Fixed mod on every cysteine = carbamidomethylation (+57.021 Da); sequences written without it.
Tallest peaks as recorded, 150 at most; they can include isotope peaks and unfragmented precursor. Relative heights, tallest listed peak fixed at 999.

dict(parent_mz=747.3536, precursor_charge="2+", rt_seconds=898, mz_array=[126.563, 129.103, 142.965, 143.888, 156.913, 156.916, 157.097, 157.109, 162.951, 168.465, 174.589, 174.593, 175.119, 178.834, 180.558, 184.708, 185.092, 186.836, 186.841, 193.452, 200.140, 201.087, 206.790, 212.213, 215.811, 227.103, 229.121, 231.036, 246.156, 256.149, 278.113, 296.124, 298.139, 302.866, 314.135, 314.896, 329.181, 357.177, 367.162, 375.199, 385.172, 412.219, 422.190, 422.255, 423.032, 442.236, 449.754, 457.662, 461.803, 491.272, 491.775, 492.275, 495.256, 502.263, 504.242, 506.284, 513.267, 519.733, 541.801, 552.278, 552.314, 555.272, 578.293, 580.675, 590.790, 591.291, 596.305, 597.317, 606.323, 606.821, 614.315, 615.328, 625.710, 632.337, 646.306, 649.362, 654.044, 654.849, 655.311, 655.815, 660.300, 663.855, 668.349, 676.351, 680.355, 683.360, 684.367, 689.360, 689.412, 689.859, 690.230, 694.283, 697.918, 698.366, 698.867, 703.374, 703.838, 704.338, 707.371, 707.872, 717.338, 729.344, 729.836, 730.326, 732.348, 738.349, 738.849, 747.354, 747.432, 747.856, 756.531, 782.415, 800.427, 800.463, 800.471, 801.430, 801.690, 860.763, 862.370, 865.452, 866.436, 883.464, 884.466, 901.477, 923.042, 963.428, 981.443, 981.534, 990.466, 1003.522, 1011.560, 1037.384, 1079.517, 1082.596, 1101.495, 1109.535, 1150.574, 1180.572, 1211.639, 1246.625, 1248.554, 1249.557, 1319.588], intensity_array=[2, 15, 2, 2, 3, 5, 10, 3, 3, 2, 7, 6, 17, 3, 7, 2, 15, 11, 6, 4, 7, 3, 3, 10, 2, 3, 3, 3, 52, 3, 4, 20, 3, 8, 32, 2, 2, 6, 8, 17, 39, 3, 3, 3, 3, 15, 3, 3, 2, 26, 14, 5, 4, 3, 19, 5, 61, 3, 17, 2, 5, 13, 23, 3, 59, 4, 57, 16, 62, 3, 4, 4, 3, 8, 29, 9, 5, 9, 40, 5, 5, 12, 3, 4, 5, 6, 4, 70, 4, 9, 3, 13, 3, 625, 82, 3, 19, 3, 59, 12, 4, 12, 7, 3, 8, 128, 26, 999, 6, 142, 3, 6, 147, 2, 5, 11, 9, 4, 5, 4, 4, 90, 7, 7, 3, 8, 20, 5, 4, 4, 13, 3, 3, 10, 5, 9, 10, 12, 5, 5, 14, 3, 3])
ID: SPEAKT(ph)PAKEEAR (0.99)
Molecular formula: C59H101N18O25P; Theoretical neutral mass: 1492.6923 Da; Precursor mass error: +0.2 ppm; Cleavages seen: 12 of 12; From protein: Neurofilament heavy polypeptide (NEFH, P12036); Position in protein: 763-775
Peak identities:
- 157.10: a2
- 157.11: y1-H2O
- 175.12: y1
- 185.09: b2
- 200.14: int(AK)
- 201.09: int(EA)
- 227.10: int(PE)
- 246.16: y2
- 296.12: b3-H2O
- 298.14: int(PEA)
- 314.14: b3
- 329.18: int(EAK)
- 357.18: a4
- 367.16: b4-H2O
- 375.20: y3
- 385.17: b4
- 442.24: y8-H3PO4^2
- 495.26: b5-H2O
- 504.24: y4
- 506.28: y9-H3PO4^2
- 513.27: b5
- 541.80: y10-H3PO4^2
- 555.27: y9^2
- 590.79: y10^2
- 591.29: y10^2 isotope
- 596.31: b6-H3PO4
- 606.32: y11-H3PO4^2
- 606.82: y11-H3PO4^2 isotope
- 632.34: y5
- 646.31: y11-H2O^2
- 654.85: y12-H3PO4^2
- 655.31: y11^2
- 655.82: y11^2 isotope
- 660.30: b12^2
- 694.28: b6
- 698.37: p-H3PO4^2
- 698.87: p-H3PO4^2 isotope
- 703.37: y6
- 703.84: y12^2
- 704.34: y12^2 isotope
- 738.35: p-H2O^2
- 738.85: p-H2O^2 isotope
- 747.35: p^2
- 747.86: p^2 isotope
- 782.42: y7-H2O
- 800.43: y7
- 801.43: y7 isotope
- 862.37: b8
- 883.46: y8-H3PO4
- 884.47: y8-H3PO4 isotope
- 963.43: y8-H2O
- 981.44: y8
- 990.47: b9
- 1011.56: y9-H3PO4
- 1082.60: y10-H3PO4
- 1101.50: b10-H2O
- 1109.54: y9
- 1150.57: b11-H3PO4
- 1180.57: y10
- 1211.64: y11-H3PO4
- 1248.55: b11
- 1249.56: b11 isotope
- 1319.59: b12

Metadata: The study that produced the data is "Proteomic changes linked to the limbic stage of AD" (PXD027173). This sample is of Homo sapiens origin. Sample conditions: material: brain tissue, entorhinal cortex; clinical group: Alzheimer's disease (Braak stage III-IV); extract: Fe(III)-IMAC phosphopeptide enrichment. Digestion enzyme: trypsin. Acquisition details: instrument Q Exactive HF, fragmentation HCD.